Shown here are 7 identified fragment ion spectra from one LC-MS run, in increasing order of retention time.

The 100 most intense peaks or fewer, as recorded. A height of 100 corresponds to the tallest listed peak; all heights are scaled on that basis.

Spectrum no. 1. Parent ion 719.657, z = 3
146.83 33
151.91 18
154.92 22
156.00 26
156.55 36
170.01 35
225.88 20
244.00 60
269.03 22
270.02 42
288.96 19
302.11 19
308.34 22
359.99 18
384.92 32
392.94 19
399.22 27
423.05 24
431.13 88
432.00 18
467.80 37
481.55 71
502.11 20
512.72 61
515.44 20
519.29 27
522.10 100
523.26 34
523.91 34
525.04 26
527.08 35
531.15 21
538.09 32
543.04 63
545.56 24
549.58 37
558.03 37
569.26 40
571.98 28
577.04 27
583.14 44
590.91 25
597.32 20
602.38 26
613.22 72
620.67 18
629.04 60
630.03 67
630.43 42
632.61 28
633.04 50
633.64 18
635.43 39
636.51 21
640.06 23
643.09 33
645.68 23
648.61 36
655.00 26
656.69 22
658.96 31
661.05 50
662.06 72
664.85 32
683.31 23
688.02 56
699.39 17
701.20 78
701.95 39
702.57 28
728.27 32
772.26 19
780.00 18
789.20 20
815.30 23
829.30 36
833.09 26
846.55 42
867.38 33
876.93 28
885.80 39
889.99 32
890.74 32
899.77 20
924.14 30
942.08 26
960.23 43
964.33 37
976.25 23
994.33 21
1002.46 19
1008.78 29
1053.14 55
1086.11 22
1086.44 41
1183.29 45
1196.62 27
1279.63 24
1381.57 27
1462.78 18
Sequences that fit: {"GEGAEGAGGQADAGEAGAAQAAGGAR": "99%"}
Marked peaks:
244.00 b3
359.99 y4
431.13 y5
432.00 y5+i
502.11 y6
515.44 y12²⁺
571.98 b7
629.04 b8 or b15²⁺
630.03 y7
664.85 b16²⁺
683.31 y8-H2O
701.20 y8
772.26 y9
829.30 y10
899.77 b22²⁺
1086.44 y13

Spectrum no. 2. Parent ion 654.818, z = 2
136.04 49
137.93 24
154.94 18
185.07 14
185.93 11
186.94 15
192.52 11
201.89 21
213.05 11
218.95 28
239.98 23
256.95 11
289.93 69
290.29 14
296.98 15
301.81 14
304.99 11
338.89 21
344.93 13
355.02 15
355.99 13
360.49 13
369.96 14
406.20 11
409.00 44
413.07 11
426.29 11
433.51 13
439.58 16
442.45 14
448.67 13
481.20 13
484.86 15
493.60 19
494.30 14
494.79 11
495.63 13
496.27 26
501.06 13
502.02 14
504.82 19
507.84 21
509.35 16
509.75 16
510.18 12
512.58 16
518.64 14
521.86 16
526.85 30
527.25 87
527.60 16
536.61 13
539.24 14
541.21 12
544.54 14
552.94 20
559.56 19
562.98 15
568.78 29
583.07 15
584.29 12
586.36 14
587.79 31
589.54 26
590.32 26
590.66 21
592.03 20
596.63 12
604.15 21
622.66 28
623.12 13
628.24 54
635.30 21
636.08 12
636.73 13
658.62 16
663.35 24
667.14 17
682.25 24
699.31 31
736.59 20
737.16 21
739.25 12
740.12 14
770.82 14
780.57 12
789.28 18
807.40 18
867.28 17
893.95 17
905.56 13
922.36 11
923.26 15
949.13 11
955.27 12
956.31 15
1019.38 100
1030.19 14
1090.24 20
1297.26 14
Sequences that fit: {"AM(ox)APDATVM(ox)LTR": "90%"}
Marked peaks:
218.95 b2
289.93 b3
502.02 b5
635.30 y5
807.40 y7
922.36 y8
1019.38 y9

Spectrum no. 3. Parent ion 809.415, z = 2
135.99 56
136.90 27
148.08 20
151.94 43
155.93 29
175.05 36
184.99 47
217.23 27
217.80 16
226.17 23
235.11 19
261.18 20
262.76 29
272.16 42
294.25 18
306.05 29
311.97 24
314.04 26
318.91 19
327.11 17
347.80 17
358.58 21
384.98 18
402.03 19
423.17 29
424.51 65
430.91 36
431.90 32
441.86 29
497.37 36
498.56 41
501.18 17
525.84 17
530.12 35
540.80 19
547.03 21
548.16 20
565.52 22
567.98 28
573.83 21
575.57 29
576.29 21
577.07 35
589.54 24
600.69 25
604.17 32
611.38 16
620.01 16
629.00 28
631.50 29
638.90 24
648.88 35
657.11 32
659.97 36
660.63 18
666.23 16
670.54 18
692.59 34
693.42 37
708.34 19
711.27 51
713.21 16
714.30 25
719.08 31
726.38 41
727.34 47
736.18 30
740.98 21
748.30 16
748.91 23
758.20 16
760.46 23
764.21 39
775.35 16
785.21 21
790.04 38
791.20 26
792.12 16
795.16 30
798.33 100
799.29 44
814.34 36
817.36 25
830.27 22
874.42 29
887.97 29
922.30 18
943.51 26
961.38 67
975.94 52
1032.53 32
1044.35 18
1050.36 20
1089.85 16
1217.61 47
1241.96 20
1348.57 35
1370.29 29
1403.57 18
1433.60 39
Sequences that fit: {"AISEGQAYANDILPR": "99%"}
Marked peaks:
135.99 Y immonium
175.05 y1
184.99 b2
272.16 y2 or b3
384.98 y3
657.11 b7
727.34 y6
798.33 y7
799.29 y7+i
874.42 b9-NH3
961.38 y8
1032.53 y9
1217.61 y11
1433.60 y13

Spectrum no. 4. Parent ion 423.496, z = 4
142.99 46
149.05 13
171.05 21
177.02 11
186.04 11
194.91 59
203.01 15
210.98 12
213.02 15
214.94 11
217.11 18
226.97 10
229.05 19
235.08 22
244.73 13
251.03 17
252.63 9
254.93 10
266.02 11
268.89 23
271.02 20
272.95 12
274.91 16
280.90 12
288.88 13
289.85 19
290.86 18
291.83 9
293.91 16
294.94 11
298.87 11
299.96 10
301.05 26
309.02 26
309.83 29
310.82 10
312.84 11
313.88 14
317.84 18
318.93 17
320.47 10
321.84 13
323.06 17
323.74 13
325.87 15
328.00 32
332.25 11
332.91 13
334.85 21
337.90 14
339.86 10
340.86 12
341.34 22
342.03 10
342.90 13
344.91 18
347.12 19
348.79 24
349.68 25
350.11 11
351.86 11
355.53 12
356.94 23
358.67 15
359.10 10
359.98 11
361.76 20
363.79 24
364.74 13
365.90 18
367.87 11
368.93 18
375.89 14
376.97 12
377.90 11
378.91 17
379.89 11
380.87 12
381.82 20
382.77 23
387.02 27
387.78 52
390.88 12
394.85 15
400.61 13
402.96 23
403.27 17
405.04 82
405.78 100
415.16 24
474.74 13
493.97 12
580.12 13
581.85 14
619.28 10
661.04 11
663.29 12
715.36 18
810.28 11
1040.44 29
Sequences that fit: {"AVVPFHPDIPRITTK": "90%"}
Marked peaks:
142.99 a2
171.05 b2
405.78 y7-H2O²⁺
715.36 y6
1040.44 y9

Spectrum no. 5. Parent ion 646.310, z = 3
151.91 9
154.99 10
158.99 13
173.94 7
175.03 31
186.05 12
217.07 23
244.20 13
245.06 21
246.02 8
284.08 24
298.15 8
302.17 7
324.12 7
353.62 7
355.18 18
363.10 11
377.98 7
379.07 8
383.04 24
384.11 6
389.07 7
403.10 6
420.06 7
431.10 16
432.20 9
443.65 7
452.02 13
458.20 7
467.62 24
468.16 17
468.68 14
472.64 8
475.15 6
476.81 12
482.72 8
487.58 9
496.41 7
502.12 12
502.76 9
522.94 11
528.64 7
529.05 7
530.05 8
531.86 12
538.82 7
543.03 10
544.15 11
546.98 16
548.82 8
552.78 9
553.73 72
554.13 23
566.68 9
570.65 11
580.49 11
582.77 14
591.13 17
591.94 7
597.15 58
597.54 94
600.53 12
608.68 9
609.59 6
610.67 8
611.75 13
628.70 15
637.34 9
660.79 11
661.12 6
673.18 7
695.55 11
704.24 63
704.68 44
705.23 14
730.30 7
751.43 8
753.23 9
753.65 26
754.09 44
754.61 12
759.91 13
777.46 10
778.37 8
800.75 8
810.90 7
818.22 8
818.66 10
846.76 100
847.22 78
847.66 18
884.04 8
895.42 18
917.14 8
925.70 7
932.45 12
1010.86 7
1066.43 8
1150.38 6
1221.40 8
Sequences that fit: {"FPGEVSVDGDAFRVNGDR": "99%"}
Marked peaks:
175.03 y1
217.07 a2
245.06 b2
284.08 b3-H2O
302.17 b3
403.10 a4
431.10 b4
502.12 b10²⁺ or a5
528.64 b11-H2O²⁺
530.05 b5
553.73 y10²⁺
597.54 y17³⁺
611.75 y11²⁺ or b12²⁺
660.79 y12²⁺
704.24 y13²⁺
754.09 y14²⁺
818.66 y15²⁺
846.76 y16²⁺
895.42 y17²⁺
1221.40 y11 or b12

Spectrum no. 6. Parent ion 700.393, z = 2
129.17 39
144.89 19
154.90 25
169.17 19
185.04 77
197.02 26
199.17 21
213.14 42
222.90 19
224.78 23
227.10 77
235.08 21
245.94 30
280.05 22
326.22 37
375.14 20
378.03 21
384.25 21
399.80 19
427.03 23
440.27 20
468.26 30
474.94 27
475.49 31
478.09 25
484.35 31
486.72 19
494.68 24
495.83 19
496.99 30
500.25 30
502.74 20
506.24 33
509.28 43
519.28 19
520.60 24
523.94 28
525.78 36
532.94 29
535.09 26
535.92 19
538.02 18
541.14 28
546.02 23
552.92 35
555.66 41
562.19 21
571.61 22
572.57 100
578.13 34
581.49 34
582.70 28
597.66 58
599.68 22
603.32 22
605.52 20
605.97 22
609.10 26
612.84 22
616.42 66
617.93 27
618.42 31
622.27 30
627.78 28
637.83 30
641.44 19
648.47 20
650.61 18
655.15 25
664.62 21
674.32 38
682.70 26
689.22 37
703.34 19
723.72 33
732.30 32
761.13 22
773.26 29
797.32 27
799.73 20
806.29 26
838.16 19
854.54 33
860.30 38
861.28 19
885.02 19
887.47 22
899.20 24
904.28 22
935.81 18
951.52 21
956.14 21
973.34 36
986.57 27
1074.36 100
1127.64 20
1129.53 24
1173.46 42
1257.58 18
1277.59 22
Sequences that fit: {"ILVTIEDGVADVR": "90%"}
Marked peaks:
199.17 a2
227.10 b2
326.22 b3
427.03 b4
616.42 y6
860.30 y8
861.28 y8+i
973.34 y9
1074.36 y10
1173.46 y11

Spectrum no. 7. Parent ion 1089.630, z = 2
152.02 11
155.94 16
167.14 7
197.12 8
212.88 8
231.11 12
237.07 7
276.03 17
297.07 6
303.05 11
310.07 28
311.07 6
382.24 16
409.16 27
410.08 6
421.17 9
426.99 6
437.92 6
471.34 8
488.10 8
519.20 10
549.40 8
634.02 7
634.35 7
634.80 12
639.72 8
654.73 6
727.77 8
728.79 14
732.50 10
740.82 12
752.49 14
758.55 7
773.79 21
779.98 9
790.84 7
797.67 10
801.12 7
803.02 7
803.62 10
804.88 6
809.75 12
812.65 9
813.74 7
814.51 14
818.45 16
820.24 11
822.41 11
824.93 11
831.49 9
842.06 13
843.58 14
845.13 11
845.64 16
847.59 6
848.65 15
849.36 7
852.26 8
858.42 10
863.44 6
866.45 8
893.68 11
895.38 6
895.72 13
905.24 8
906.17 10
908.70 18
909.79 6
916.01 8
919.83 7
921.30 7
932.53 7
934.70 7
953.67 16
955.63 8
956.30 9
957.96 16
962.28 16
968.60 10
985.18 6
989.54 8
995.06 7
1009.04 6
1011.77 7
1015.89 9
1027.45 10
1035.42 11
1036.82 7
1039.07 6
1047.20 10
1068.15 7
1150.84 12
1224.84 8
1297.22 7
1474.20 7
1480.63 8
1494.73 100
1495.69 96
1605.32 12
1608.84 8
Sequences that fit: {"FQPVLVPEPTVEQTIVILR": "90%"}
Marked peaks:
276.03 b2
634.80 y11²⁺
797.67 y14²⁺
989.54 b9-H2O
1494.73 y13
1495.69 y13+i

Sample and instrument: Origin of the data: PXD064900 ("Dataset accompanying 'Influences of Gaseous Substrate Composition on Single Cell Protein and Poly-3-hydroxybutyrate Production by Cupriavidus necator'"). Species: Cupriavidus necator H16. Recorded for this sample: strain: H16 (ATCC 17699); material: cell pellet; medium: defined minimal medium DSM 55 modified. The peptides result from digestion with trypsin. The peptides were measured on Orbitrap Fusion Lumos. The fragment scans are low resolution (about ±0.5 m/z).